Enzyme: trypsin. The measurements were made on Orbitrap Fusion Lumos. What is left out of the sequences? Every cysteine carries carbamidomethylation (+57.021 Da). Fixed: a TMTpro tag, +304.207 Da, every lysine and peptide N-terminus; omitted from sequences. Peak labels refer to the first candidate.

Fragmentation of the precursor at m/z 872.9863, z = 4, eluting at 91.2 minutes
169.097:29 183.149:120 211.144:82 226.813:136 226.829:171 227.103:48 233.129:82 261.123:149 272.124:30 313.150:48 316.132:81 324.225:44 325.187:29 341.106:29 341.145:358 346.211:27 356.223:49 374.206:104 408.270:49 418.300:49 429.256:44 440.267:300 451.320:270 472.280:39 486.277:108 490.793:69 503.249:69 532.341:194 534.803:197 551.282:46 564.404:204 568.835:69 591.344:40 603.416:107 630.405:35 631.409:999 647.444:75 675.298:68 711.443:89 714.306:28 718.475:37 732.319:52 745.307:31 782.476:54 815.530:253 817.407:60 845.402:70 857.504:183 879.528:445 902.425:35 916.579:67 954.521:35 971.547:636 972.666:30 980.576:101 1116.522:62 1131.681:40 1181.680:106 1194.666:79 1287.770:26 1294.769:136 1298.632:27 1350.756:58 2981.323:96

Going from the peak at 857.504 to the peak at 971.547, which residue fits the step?
Here the gap is 114.043, a match for asparagine (N) with its residue mass of 114.043.

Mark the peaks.
169.097 = internal PA | 183.149 = internal PI-CO | 211.144 = internal PI | 227.103 = internal PE | 233.129 = internal PY-CO | 261.123 = internal PY | 272.124 = internal GVD | 316.132 = internal PAM[+15.9949] | 324.225 = y3-CH4SO++ | 325.187 = internal NPI | 341.145 = internal PEN | 356.223 = y3++ | 374.206 = internal IPY | 408.270 = y5-CH4SO++ | 418.300 = b1 | 440.267 = y5++ | 451.320 = y1 | 490.793 = y6++ | 503.249 = internal PYIE | 532.341 = b2 | 551.282 = internal PENPI | 564.404 = y2 | 603.416 = a3 | 631.409 = b3 | 647.444 = y3-CH4SO | 675.298 = internal PYIEGD | 711.443 = y3 | 718.475 = y4-CH4SO | 782.476 = y4 | 815.530 = y5-CH4SO | 857.504 = b5 | 879.528 = y5 | 916.579 = y6-CH4SO | 954.521 = b6-NH3 | 971.547 = b6 | 980.576 = y6 | 1181.680 = b8 | 1194.666 = y8 | 1294.769 = b9 | 1350.756 = y10

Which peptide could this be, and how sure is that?
LNVPENPIIPYIEGDGIGVDVTPAM[+15.9949]LK [almost certain]

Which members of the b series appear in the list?
b1, b2, b3, b5, b6, b8 and b9.